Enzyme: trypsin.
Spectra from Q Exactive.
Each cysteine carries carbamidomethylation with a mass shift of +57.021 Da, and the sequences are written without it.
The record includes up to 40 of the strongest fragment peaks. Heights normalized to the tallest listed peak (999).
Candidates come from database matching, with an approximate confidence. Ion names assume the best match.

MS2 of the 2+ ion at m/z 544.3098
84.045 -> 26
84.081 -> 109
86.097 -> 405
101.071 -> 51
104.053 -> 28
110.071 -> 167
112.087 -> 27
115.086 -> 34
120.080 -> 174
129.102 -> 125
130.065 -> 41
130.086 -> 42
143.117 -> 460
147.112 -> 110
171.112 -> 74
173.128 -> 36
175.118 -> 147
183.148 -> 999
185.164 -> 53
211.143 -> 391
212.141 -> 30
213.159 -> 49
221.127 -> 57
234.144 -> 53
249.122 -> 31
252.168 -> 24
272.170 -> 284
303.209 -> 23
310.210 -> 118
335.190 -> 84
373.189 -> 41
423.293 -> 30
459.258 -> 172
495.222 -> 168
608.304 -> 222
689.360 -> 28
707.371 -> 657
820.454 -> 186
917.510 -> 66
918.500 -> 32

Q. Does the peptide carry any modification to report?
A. No, none to report.

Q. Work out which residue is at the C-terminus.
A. Lysine, i.e. K.

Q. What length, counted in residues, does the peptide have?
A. Residues: 10.

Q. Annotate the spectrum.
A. 147.112 = y1; 234.144 = y2; 335.190 = y3; 495.222 = y4; 608.304 = y5; 707.371 = y6; 820.454 = y7; 917.510 = y8; 459.258 = y8^2; 171.112 = b2; 129.102 = y1-18; 130.086 = y1-17; 689.360 = y6-18; 143.117 = a2; 183.148 = int(IP-28); 185.164 = int(IV-28); 211.143 = int(IP); 213.159 = int(IV); 310.210 = int(PIV); 373.189 = int(VLC); 423.293 = int(IPIV); 84.081 = imm. K-17; 86.097 = imm. L/I

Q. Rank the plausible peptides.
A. GIPIVLCTSK
Probability correct: 99%